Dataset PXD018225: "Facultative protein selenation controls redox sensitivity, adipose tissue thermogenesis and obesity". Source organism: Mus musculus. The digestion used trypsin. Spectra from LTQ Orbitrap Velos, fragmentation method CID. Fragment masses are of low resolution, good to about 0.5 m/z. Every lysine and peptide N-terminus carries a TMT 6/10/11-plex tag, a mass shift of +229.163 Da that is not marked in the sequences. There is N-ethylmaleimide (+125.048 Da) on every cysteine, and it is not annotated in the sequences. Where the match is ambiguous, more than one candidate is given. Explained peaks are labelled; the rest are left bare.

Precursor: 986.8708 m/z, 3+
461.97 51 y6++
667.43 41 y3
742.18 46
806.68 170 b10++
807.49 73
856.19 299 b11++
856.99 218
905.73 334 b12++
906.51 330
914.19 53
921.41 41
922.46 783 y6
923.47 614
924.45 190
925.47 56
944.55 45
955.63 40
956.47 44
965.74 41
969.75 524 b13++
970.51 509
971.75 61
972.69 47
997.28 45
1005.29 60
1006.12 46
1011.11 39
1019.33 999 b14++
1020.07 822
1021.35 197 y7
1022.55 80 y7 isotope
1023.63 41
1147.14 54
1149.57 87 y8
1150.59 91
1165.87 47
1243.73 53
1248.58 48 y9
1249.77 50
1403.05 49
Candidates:
#1 MDKNASTFEEVVQVPSAYQK 90%
Mods: only the fixed ones
Molecular formula: C123[13C]12H215N28[15N]3O40S
Calculated monoisotopic mass: 2957.5777 Da
Mass error: +4.3 ppm
Matched intensity: 49%
Bond coverage: 6 of 19
Organism: Mus musculus
Order not fixed by the main ion series: M1-E10, P15-A17, Y18-K20